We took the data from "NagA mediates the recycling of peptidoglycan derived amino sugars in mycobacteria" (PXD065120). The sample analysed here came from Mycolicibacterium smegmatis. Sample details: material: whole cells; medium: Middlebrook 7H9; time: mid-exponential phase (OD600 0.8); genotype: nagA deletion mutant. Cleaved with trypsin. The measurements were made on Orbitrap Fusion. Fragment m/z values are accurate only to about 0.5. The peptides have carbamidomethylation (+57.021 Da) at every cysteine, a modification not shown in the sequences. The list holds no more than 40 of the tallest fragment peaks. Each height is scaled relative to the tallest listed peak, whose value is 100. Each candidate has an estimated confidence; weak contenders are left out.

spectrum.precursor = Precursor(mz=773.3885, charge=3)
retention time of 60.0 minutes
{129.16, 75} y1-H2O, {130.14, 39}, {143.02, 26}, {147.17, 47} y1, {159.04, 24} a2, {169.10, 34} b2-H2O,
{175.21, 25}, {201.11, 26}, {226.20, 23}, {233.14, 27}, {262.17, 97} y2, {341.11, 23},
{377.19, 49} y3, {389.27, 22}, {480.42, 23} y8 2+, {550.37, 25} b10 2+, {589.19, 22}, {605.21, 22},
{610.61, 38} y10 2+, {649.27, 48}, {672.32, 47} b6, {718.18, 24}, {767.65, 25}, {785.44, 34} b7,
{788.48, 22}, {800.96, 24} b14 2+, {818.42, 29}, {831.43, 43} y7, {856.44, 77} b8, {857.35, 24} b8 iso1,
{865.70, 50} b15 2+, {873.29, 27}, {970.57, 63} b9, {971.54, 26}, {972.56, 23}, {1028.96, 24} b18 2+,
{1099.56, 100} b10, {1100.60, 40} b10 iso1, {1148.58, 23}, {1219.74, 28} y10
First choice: DAAREELANEPYKLELVDDK - 99%
Elemental formula: C100H160N26O37
Calculated mass: 2317.1438 Da
Mass error: -0.0 ppm
Bonds covered: 12 of 19
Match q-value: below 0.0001
Source protein: Threonine--tRNA ligase (thrS, A0QWG2)
Protein's organism: Mycolicibacterium smegmatis
Residues the ladder does not order: D1-E6, P11-Y12, L16-V17